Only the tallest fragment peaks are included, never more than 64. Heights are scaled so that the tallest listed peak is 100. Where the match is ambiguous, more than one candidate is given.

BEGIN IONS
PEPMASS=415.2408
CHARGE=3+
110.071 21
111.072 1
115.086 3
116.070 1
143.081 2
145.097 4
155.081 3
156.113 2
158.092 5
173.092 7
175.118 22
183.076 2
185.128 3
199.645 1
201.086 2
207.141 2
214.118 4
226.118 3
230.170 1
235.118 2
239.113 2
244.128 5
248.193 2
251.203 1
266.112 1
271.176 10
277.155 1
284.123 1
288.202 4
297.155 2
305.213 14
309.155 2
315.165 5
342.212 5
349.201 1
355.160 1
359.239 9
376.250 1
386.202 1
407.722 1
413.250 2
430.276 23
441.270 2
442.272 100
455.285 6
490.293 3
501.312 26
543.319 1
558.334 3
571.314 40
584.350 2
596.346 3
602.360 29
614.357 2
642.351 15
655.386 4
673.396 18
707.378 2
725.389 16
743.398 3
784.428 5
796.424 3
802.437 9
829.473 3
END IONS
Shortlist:
  [+304.2071]-HAETAAALR [80%]
  [+304.2071]-HEATAAALR [15%]
The peaks leave doubt about the order of one residue pair.
Neutral mass: 1242.701 Da
Peak assignments, taking the likeliest candidate: 110.071: imm(H), 115.086: int. AA-28, 143.081: int. AA, 145.097: int. TA-28, 155.081: int. TA-18, 158.092: y1-17, 173.092: int. TA, 175.118: y1, 183.076: int. AE-18, 185.128: int. AL, 201.086: int. AE, 214.118: int. AAA, 226.118: int. TAA-18, 244.128: int. TAA, 271.176: y2-17, 288.202: y2, 305.213: whole tag, 315.165: int. TAAA, 342.212: y3-17, 359.239: y3, 407.722: b5^2+, 413.250: y4-17, 430.276: y4, 442.272: b1, 501.312: y5, 584.350: y6-18, 602.360: y6, 614.357: a3, 642.351: b3, 725.389: b4-18, 743.398: b4, 784.428: y8-18, 796.424: b5-18, 802.437: y8

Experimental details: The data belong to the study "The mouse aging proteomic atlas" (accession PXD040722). The sample was taken from Mus musculus. Sample conditions: strain: C57BL/6J; genotype: wild type; mixed in run: ages 6, 15, 24 and 30 months. The digest was prepared with trypsin. Recorded on Orbitrap Fusion Lumos.